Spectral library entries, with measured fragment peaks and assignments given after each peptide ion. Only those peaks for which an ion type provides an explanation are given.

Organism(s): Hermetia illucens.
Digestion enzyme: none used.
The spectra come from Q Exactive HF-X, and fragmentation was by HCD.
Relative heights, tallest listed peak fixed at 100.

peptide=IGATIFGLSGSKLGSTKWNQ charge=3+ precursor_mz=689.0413
143.12 27 a2
147.08 16 y1
159.09 30 immonium W
171.11 100 b2
212.10 20 int GAT-H2O
230.11 31 int GAT
242.15 51 b3
244.09 21 y2-NH3
261.12 24 y2
318.18 17 int IFG
325.19 59 b4-H2O
343.20 27 b4
438.27 29 b5-H2O
731.89 35 y14^2
805.42 54 y15^2
820.39 31 y7
933.49 36 y8
976.51 19 y19^2
1131.58 69 y10-NH3
1292.66 26 y12
1462.76 18 y14
Estimated confidence: high, 99%

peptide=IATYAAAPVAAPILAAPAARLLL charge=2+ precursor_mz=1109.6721
169.10 3 int AP
169.13 3 int PV-CO
183.15 2 int PI-CO
185.13 2 b2
197.13 3 int PV
211.14 3 int PI
214.12 2 int AAA
235.11 3 int YA
256.16 2 int LAA
265.12 2 int TY
268.17 9 b3-H2O
282.18 3 int API
286.18 3 b3
306.15 5 int YAA
318.14 4 int ATY-H2O
336.16 6 int ATY
339.20 10 int AAPV
377.18 4 int YAAA
407.19 10 int ATYA
431.23 2 b4-H2O
502.27 5 b5-H2O
520.28 3 b5
563.32 2 a6
573.30 11 b6-H2O
591.31 6 b6
644.34 8 b7-H2O
753.50 11 y7
824.54 6 y8
895.57 5 y9
1008.66 3 y10
1218.79 36 y12
1289.83 13 y13
1360.87 10 y14
1459.94 3 y15
1556.99 100 y16
1628.03 15 y17
1699.06 11 y18
1770.10 4 y19
Estimated confidence: high, 99%

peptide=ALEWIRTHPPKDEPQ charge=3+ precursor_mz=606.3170
130.05 21 y1-NH3
147.08 42 y1
157.13 100 a2
159.09 9 immonium W
185.13 38 b2
226.16 6 int PK
227.10 12 y2-NH3
244.13 74 y2
314.17 7 b3
323.21 7 int PPK
405.70 22 y7^2
438.24 15 int PPKD
470.22 8 int PKDE
567.28 31 int PPKDE
659.35 7 y11^2
664.33 8 int PPKDEP
713.34 16 y6
713.88 6 b12-H2O^2
722.89 9 b12^2
743.87 11 y12-NH3^2
752.39 15 y12^2
787.41 12 b13^2
787.91 13 b13^2 iso1
792.39 6 y7-H2O
793.38 6 y7-NH3
807.91 7 y13-H2O^2
808.40 9 y13-NH3^2
810.40 44 y7
816.91 25 y13^2
870.48 10 b7
979.55 11 a8
1007.54 40 b8
1048.52 8 y9
Estimated confidence: high, 99%